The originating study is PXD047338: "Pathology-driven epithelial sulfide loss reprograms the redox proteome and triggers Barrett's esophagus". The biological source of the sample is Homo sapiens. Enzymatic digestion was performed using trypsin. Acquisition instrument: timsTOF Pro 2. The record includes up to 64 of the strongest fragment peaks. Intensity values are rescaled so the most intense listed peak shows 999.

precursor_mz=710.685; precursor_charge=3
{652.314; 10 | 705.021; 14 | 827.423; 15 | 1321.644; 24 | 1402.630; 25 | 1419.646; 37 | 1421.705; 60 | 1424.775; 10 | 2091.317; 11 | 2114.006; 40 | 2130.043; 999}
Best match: RLSLGQGDSTEAATEERGPR, 60%
Assignments: y_12²⁺ 652.314 | p-NH3³⁺ 705.021 | b_8 827.423 | p 2130.043